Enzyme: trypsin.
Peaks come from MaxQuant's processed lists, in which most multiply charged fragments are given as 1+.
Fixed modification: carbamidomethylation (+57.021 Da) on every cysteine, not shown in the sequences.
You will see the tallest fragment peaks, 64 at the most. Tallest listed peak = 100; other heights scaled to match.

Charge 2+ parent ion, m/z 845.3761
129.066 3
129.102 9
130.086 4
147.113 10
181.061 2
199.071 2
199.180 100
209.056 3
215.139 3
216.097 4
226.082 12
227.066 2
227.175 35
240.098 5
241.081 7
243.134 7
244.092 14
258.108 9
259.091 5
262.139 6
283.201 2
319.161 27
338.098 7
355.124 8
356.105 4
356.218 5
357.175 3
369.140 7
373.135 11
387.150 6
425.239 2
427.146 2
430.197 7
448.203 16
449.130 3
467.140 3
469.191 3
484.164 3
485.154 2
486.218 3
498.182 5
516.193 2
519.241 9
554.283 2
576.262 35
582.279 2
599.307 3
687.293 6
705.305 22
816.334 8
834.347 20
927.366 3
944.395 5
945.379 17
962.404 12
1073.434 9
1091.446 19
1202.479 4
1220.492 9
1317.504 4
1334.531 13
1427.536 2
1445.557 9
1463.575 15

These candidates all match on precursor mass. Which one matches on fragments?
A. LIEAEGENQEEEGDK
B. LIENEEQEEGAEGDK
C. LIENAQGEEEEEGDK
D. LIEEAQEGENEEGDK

(B)
b and y ions matched to peaks: 9 for A, 16 for B, 9 for C and 8 for D.

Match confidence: 99%
Fragment annotation:
m/z 129.07: int GA
m/z 129.10: y1-18
m/z 130.09: y1-17
m/z 147.11: y1
m/z 199.18: a2
m/z 215.14: int IE-28
m/z 216.10: int EN-28
m/z 226.08: int EN-18
m/z 227.18: b2
m/z 240.10: int EQ-18
m/z 241.08: int EE-18
m/z 243.13: int IE
m/z 244.09: int EN
m/z 258.11: int EQ
m/z 259.09: int EE
m/z 262.14: y2
m/z 319.16: y3
m/z 355.12: int ENE-18
m/z 356.22: b3
m/z 357.18: int IEN
m/z 369.14: int EEQ-18
m/z 373.14: int ENE
m/z 387.15: int EEQ
m/z 430.20: y4-18
m/z 448.20: y4
m/z 486.22: int IENE
m/z 516.19: int EEQE
m/z 519.24: y5
m/z 576.26: y6
m/z 582.28: b5-17
m/z 599.31: b5
m/z 687.29: y7-18
m/z 705.31: y7
m/z 816.33: y8-18
m/z 834.35: y8
m/z 944.40: y9-18
m/z 945.38: y9-17
m/z 962.40: y9
m/z 1073.43: y10-18
m/z 1091.45: y10
m/z 1202.48: y11-18
m/z 1220.49: y11
m/z 1317.50: y12-17
m/z 1334.53: y12
m/z 1445.56: y13-18
m/z 1463.58: y13